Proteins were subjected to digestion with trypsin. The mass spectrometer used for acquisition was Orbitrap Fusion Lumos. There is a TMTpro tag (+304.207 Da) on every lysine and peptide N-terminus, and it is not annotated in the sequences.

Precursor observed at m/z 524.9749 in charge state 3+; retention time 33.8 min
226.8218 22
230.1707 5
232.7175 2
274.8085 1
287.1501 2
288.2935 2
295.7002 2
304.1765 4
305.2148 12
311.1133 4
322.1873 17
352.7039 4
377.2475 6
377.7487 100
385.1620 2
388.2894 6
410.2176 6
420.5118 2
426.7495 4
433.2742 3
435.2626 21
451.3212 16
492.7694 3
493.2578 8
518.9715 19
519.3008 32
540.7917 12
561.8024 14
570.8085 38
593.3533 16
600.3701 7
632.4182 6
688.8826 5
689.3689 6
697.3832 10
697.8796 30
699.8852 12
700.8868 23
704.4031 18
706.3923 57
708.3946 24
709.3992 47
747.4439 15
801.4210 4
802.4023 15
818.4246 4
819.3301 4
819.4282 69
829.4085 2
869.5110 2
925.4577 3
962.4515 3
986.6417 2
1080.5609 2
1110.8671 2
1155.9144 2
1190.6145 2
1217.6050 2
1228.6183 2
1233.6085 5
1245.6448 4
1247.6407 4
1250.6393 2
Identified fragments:
- y3 2+, 377.7487
- b4, 819.4282
- prec-NH3 3+, 519.3008
- y4 2+, 435.2626
- prec-H2O 3+, 518.9715
- b3, 704.4031
- y1, 451.3212
- b4-NH3, 802.4023
- b6 2+, 561.8024
- intact tag, 305.2148
- b4 2+, 410.2176
- b3 2+, 352.7039
- b4-H2O, 801.4210
- int FR, 304.1765
- y4-NH3 2+, 426.7495
- y5 2+, 492.7694
- b1, 433.2742
- y4, 869.5110
- y2-NH3 2+, 295.7002
Sequence: QRDDFRK
Match probability: 90%
Alternatives: none in contention
Modified residues: only the fixed ones | Formula: C56[13C]14H115N17[15N]4O19 | Intensity explained: 44%